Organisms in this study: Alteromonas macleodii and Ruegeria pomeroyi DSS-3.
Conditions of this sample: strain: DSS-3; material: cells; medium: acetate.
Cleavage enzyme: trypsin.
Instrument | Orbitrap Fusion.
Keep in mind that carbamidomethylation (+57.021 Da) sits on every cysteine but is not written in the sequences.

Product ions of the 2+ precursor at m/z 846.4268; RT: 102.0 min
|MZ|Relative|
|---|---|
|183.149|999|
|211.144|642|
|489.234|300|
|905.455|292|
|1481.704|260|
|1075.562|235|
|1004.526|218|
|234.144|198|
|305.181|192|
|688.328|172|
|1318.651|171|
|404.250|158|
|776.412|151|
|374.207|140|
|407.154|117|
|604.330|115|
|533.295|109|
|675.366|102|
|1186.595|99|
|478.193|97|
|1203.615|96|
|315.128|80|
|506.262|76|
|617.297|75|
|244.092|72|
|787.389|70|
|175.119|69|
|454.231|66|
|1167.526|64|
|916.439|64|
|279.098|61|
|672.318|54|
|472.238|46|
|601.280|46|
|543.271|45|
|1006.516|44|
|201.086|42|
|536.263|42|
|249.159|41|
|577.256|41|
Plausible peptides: {"PIYDQAVETAAEVASK": "almost certain"}
Mods: none; Formula: C74H118N18O27; Error: -1.4 ppm; Share of listed intensity explained: 89%; Backbone bonds with an ion: 13 of 15
Interpreted peaks: y2 = 234.144, y3 = 305.181, y4 = 404.250, y5 = 533.295, y6 = 604.330, y7 = 675.366, y8 = 776.412, y9 = 905.455, y10 = 1004.526, y11 = 1075.562, y12 = 1203.615, y13 = 1318.651, y14 = 1481.704, b2 = 211.144, b3 = 374.207, b4 = 489.234, b5 = 617.297, b6 = 688.328, b7 = 787.389, b8 = 916.439, y12-NH3 = 1186.595, a2 = 183.149, internal AE = 201.086, internal DQ = 244.092, internal YD = 279.098, internal DQA = 315.128, internal YDQ = 407.154, internal YDQA = 478.193